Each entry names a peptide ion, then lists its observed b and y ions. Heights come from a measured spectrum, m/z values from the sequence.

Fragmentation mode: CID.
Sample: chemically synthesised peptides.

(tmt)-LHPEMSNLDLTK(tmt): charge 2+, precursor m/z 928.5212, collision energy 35
[1376.73,1.00] = y10
[590.41,0.79] = y3
[480.31,0.58] = b2
[343.25,0.42] = b1
[1266.64,0.42] = b9
[376.28,0.26] = y1
[705.43,0.26] = y4
[1151.61,0.26] = b8
[477.32,0.16] = y2
[757.40,0.16] = y11++
[1019.59,0.16] = y7
[1150.63,0.16] = y8
[1279.68,0.16] = y9
[1513.79,0.16] = y11
[575.82,0.11] = y8++
[688.87,0.11] = y10++
[706.41,0.11] = b4
[837.45,0.11] = b5
[1038.52,0.11] = b7
[740.89,0.05] = b11++
[818.52,0.05] = y5
[1379.72,0.05] = b10
[1480.77,0.05] = b11

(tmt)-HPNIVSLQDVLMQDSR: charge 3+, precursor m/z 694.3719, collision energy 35
[666.88,1.00] = b10++
[723.42,0.76] = b11++
[617.34,0.55] = b9++
[636.28,0.52] = y5
[749.36,0.45] = y6
[788.94,0.38] = b12++
[852.97,0.32] = b13++
[559.83,0.30] = b8++
[505.24,0.25] = y4
[963.46,0.22] = y8
[790.48,0.21] = b5
[910.48,0.21] = b14++
[346.21,0.18] = b4++
[395.74,0.16] = b5++
[848.43,0.15] = y7
[1091.52,0.11] = y9
[262.15,0.10] = y2
[439.26,0.10] = b6++
[954.00,0.10] = b15++
[289.67,0.09] = b3++
[367.23,0.09] = b1
[377.18,0.09] = y3
[752.40,0.08] = y13++
[1291.63,0.06] = y11
[546.26,0.05] = y9++
[857.94,0.05] = y15++
[877.51,0.05] = b6
[990.59,0.05] = b7
[578.32,0.04] = b3
[646.32,0.04] = y11++
[495.80,0.03] = b7++
[602.80,0.03] = y10++
[482.23,0.02] = y8++
[1204.60,0.02] = y10
[1233.68,0.02] = b9

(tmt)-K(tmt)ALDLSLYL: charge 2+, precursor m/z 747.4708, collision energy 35
[600.39,1.00] = b7++
[681.92,0.95] = b8++
[443.79,0.44] = b4++
[543.85,0.39] = b6++
[500.33,0.10] = b5++
[1199.78,0.06] = b7
[886.58,0.05] = b4
[999.66,0.04] = b5
[1086.69,0.04] = b6
[587.43,0.03] = b1
[295.17,0.02] = y2
[658.47,0.02] = b2
[771.55,0.02] = b3

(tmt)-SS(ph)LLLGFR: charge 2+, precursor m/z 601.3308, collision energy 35
[718.46,1.00] = y6
[492.29,0.67] = y4
[710.37,0.57] = b4
[823.45,0.57] = b5
[379.21,0.56] = y3
[484.20,0.23] = b2
[1027.54,0.16] = b7
[880.47,0.14] = b6
[322.19,0.11] = y2
[317.20,0.10] = b1
[175.12,0.07] = y1
[605.38,0.07] = y5
[443.23,0.03] = y7++
[885.46,0.03] = y7
[246.65,0.02] = y4++
[359.73,0.02] = y6++

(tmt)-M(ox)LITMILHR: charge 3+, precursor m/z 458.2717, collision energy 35
[425.26,1.00] = y3
[385.72,0.71] = y6++
[538.35,0.69] = y4
[490.29,0.48] = b2
[770.43,0.48] = y6
[312.18,0.44] = y2
[603.37,0.35] = b3
[704.42,0.33] = b4
[835.46,0.31] = b5
[599.85,0.30] = b8++
[669.39,0.28] = y5
[335.20,0.27] = y5++
[175.12,0.22] = y1
[269.68,0.18] = y4++
[377.21,0.16] = b1
[442.26,0.11] = y7++
[948.55,0.07] = b6
[156.59,0.06] = y2++
[498.80,0.06] = y8++
[213.13,0.04] = y3++
[1061.63,0.01] = b7

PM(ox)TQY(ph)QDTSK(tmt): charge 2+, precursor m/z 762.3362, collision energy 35
[564.36,1.00] = y3
[713.81,0.58] = y9++
[1050.47,0.53] = y6
[679.38,0.47] = y4
[463.31,0.45] = y2
[807.44,0.45] = y5
[1279.58,0.42] = y8
[376.28,0.39] = y1
[960.32,0.39] = b7
[717.23,0.24] = b5
[640.29,0.20] = y8++
[245.10,0.14] = b2
[474.20,0.11] = b4
[845.29,0.10] = b6
[346.14,0.08] = b3
[1178.53,0.06] = y7
[589.77,0.04] = y7++
[1061.36,0.04] = b8
[1148.40,0.03] = b9

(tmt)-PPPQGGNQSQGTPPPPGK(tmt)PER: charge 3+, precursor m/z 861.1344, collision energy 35
[602.36,1.00] = y9++
[1203.70,0.61] = y9
[1378.69,0.40] = b12
[1128.09,0.24] = y20++
[1106.65,0.23] = y8
[505.30,0.21] = y7++
[553.83,0.20] = y8++
[649.39,0.14] = b4
[1009.60,0.14] = y7
[1005.53,0.11] = b8
[1361.77,0.09] = y11
[788.94,0.07] = y13++
[1092.56,0.07] = b9
[706.41,0.06] = b5
[877.47,0.06] = b7
[912.55,0.06] = y6
[681.39,0.05] = y11++
[763.43,0.05] = b6
[1091.09,0.05] = b18++
[652.88,0.04] = y10++
[967.01,0.04] = y17++
[1079.56,0.04] = y19++
[1220.62,0.04] = b10
[401.21,0.03] = y3
[456.78,0.03] = y6++
[745.42,0.03] = y12++
[815.49,0.03] = y5
[408.25,0.02] = y5++
[758.47,0.02] = y4
[1277.64,0.02] = b11
[1304.75,0.02] = y10
[379.74,0.01] = y4++
[852.97,0.01] = y14++

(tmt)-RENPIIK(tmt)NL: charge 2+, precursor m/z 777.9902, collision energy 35
[712.44,1.00] = b8++
[655.42,0.61] = b7++
[926.62,0.52] = y6
[603.40,0.45] = y3
[1040.67,0.34] = y7
[952.58,0.32] = b6
[629.36,0.30] = b3
[1169.71,0.29] = y8
[716.49,0.25] = y4
[386.27,0.19] = b1
[839.49,0.17] = b5
[515.31,0.13] = b2
[585.36,0.03] = y8++
[726.41,0.03] = b4
[829.57,0.03] = y5
[476.79,0.02] = b6++
[1309.84,0.01] = b7

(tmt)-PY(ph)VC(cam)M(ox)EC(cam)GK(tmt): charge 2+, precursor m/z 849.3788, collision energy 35
[593.33,1.00] = y3
[669.32,0.60] = b3
[1105.43,0.57] = b6
[722.37,0.53] = y4
[1029.44,0.42] = y6
[433.30,0.41] = y2
[829.35,0.31] = b4
[376.28,0.28] = y1
[570.25,0.21] = b2
[976.39,0.19] = b5
[1128.50,0.19] = y7
[1322.48,0.15] = b8
[1265.46,0.14] = b7
[1371.53,0.13] = y8
[869.41,0.12] = y5
[686.27,0.03] = y8++
[361.69,0.02] = y4++
[435.21,0.01] = y5++

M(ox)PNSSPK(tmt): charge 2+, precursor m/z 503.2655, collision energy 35
[473.33,1.00] = y2
[647.39,0.36] = y4
[560.36,0.25] = y3
[761.44,0.23] = y5
[533.20,0.19] = b5
[245.10,0.13] = b2
[376.28,0.11] = y1
[446.17,0.11] = b4
[429.75,0.10] = y6++
[359.14,0.07] = b3
[381.22,0.03] = y5++
[630.26,0.02] = b6
[858.49,0.02] = y6

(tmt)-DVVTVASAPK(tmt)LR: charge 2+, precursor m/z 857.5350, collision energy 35
[685.44,1.00] = y11++
[1070.69,0.83] = y8
[1270.80,0.50] = y10
[345.20,0.48] = b1
[644.38,0.42] = b4
[444.27,0.30] = b2
[1369.87,0.24] = y11
[635.91,0.18] = y10++
[1171.74,0.13] = y9
[645.46,0.10] = y3
[742.51,0.08] = y4
[971.62,0.08] = y7
[743.45,0.06] = b5
[770.48,0.06] = b11++
[813.55,0.06] = y5
[900.58,0.06] = y6
[543.33,0.05] = b3
[1539.95,0.05] = b11
[1069.61,0.04] = b9
[535.85,0.03] = y8++
[586.37,0.03] = y9++
[814.49,0.02] = b6
[972.56,0.02] = b8
[901.52,0.01] = b7

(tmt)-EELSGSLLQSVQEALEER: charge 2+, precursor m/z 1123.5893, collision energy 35
[1060.53,1.00] = y9
[1058.59,0.96] = b8
[488.26,0.75] = b2
[1301.67,0.75] = y11
[945.51,0.74] = b7
[832.42,0.73] = b6
[1186.65,0.71] = b9
[1188.59,0.68] = y10
[1645.84,0.68] = y15
[1558.81,0.60] = y14
[617.33,0.55] = y5
[601.34,0.47] = b3
[1758.92,0.42] = y16
[688.37,0.39] = b4
[874.43,0.39] = y7
[1501.79,0.36] = y13
[1629.85,0.36] = b13
[1414.75,0.34] = y12
[745.39,0.33] = b5
[973.49,0.32] = y8
[746.37,0.31] = y6
[1273.68,0.28] = b10
[359.21,0.26] = b1
[1500.81,0.25] = b12
[1887.97,0.24] = y17
[1943.02,0.20] = b16
[1372.75,0.16] = b11
[546.29,0.13] = y4
[1700.89,0.13] = b14
[1813.97,0.12] = b15
[433.20,0.09] = y3
[944.49,0.04] = y17++